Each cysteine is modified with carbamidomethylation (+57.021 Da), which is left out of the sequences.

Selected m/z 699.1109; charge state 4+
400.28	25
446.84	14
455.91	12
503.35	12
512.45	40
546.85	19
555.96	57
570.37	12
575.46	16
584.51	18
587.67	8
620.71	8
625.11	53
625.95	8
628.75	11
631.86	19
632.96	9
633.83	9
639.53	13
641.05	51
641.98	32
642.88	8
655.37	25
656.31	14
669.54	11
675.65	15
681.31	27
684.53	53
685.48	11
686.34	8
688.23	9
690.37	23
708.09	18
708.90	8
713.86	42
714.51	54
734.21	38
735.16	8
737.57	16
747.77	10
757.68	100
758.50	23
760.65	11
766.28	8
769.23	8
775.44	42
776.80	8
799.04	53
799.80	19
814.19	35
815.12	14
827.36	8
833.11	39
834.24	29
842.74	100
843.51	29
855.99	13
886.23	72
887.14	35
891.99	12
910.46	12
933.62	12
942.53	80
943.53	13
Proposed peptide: RNDPATPSALSGLSPYLHFGQLAPQR
ID confidence: secure, 98%
PTMs: none
Molecular formula: C124H193N37O37
Calculated mass: 2792.4358 Da
Bonds covered: 9 of 25
Protein match: Deoxyribodipyrimidine photo-lyase (PHR2, Q9XHE2)
Residues: 298-323
Species: Chlamydomonas reinhardtii
Peak identities: 400.28 is y_3, 757.68 is y_13²⁺, 814.19 is y_14²⁺, 842.74 is y_15²⁺, 886.23 is y_16²⁺, 942.53 is y_17²⁺, 655.37 is b_6, 910.46 is b_9, 455.91 is b_9²⁺, 512.45 is b_10²⁺, 555.96 is b_11²⁺, 641.05 is b_13²⁺, 684.53 is b_14²⁺, 775.44 is b_22³⁺, 799.04 is b_23³⁺, 584.51 is y_5 or b_12²⁺, 713.86 is y_20³⁺ or y_12²⁺, 656.31 is b_6+i

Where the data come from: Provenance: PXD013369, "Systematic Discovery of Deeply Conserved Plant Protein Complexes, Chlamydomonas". The biological source of the sample is Chlamydomonas reinhardtii. Native lysis (liquid N2 grinding, freeze-thaw, NP40 buffer, sonication) or CelLytic PN nuclear extraction; SEC (BioSep-SEC-s4000) or mixed-bed ion exchange (PolyWAX-PolyWAX-PolyCAT); trypsin digestion (SP3 or in solution); C18 desalting; 75 min topspeed CID LC-MS/MS on Orbitrap Fusion or Fusion Lumos. Sample details: run type: fraction series; strain: UTEX 2337 (cell wall-less); material: whole cells; extract: nuclear extract (CelLytic PN kit); method: size exclusion fractionation (BioSep-SEC-s4000), Orbitrap Fusion; fraction: 34. Enzymatic digestion was performed using trypsin. Fragment tolerance: 0.5 m/z.